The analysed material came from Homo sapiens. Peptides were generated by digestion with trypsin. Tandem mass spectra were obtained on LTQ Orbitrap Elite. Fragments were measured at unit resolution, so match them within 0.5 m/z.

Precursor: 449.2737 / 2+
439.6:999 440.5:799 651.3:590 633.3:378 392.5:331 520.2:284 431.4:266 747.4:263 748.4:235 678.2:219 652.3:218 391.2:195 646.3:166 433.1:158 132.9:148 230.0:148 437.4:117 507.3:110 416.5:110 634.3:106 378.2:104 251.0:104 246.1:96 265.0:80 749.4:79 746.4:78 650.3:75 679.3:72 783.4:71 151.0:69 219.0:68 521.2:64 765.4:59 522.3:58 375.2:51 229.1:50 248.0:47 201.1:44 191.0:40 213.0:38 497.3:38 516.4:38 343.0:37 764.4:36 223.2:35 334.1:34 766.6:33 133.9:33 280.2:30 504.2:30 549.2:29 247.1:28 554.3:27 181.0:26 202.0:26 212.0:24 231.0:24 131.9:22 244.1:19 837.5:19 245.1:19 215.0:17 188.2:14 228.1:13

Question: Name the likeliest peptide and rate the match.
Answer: R[+6.0201]IDEINK[+4.0251]
Reliability: high

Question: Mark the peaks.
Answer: 151.0 = y1, 265.0 = y2, 378.2 = y3, 391.2 = b3, 507.3 = y4, 520.2 = b4, 521.2 = b4 isotope, 633.3 = b5, 634.3 = b5 isotope, 747.4 = b6

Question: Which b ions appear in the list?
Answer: b3, b4, b5 and b6.

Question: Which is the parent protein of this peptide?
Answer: Structural maintenance of chromosomes protein 1A (SMC1A, Q14683), residues 469 to 475; it is shared, with other genes numbering 1.